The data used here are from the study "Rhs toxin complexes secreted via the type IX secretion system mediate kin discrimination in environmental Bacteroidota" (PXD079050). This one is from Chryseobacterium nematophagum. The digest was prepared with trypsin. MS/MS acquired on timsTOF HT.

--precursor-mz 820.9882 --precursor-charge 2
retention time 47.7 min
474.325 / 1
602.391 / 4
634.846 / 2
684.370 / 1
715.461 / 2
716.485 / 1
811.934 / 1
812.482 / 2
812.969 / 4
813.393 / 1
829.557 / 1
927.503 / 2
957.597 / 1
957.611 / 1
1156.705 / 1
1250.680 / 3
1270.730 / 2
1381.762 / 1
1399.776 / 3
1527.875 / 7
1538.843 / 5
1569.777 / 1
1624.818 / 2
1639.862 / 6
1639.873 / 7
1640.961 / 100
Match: IKENAQELIQTLIK (99%)
Modifications: none
Monoisotopic mass: 1639.9509 Da
Precursor error: +6.7 ppm
Explained intensity: 80%
Cleavages seen: 10 of 13
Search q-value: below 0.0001
Protein: Large ribosomal subunit protein uL1 (rplA, A0A3M7L7P5)
Residues: 185-198
Neutral mass: 1639.962 Da
Fragment ions:
- 474.325: y4
- 602.391: y5
- 634.846: b11++
- 684.370: b6
- 715.461: y6
- 812.482: prec-NH3++
- 957.597: y8
- 1156.705: y10
- 1250.680: b11-H2O
- 1270.730: y11
- 1381.762: b12
- 1399.776: y12
- 1527.875: y13
- 1640.961: prec